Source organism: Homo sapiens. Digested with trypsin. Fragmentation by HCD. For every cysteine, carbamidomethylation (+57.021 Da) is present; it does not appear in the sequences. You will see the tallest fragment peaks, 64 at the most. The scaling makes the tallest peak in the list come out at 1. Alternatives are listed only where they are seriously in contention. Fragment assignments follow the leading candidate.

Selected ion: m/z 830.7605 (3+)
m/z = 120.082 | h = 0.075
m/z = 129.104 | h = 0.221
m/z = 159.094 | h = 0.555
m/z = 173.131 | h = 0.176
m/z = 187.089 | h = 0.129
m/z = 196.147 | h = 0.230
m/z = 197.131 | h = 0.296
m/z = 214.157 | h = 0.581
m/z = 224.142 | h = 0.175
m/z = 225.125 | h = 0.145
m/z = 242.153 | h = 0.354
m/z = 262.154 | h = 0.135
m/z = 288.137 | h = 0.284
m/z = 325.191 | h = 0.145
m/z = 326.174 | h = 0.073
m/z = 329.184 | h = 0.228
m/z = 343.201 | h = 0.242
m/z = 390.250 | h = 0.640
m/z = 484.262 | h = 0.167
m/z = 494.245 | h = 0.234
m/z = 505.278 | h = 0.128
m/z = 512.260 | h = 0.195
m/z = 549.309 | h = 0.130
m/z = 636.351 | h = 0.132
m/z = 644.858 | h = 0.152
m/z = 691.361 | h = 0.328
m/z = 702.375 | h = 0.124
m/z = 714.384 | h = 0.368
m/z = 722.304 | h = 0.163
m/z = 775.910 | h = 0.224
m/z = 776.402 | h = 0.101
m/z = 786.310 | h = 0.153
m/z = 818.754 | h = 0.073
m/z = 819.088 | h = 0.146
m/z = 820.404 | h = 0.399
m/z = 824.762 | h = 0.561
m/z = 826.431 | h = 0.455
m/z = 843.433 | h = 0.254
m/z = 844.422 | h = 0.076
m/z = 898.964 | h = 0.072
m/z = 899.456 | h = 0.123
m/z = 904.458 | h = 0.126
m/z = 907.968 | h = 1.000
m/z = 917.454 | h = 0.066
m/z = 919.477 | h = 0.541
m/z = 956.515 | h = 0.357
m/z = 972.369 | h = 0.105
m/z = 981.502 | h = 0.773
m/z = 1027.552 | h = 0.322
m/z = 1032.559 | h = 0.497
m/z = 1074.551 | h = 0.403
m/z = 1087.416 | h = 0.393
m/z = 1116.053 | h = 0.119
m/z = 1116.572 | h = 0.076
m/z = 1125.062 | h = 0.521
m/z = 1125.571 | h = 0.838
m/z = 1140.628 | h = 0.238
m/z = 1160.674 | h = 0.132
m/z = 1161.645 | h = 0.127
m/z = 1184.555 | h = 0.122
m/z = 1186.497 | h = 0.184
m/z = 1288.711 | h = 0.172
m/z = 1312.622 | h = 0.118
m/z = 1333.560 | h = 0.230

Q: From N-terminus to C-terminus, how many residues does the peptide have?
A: A total of 19 residues.

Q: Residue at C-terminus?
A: That is lysine (K).

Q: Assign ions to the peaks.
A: 120.08 [immonium F] | 129.10 [y1-H2O] | 159.09 [immonium W] | 214.16 [a2] | 224.14 [b2-H2O] | 225.13 [b2-NH3] | 242.15 [b2] | 288.14 [int. TW] | 325.19 [b3-H2O] | 326.17 [b3-NH3] | 343.20 [b3] | 390.25 [y3] | 505.28 [y4] | 512.26 [b4-NH3] | 636.35 [y10-NH3 2+] | 644.86 [y10 2+] | 691.36 [y5] | 702.38 [y11 2+] | 775.91 [y12 2+] | 820.40 [y6] | 824.76 [prec-H2O 3+] | 826.43 [y13 2+] | 898.96 [y14-H2O 2+] | 899.46 [y14-NH3 2+] | 907.97 [y14 2+] | 919.48 [y7] | 981.50 [y15 2+] | 1032.56 [y8] | 1074.55 [y16 2+] | 1116.05 [y17-H2O 2+] | 1125.06 [y17 2+] | 1125.57 [y17 2+ iso1] | 1184.56 [b9-H2O] | 1288.71 [y10] | 1312.62 [b10-H2O]

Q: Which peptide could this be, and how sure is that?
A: QLTWFYTFDQKIVEWDSRK - 0.99

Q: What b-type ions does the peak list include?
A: b2 and b3.

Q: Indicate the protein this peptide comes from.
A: CD48 antigen (CD48, P09326), residues 55 to 73.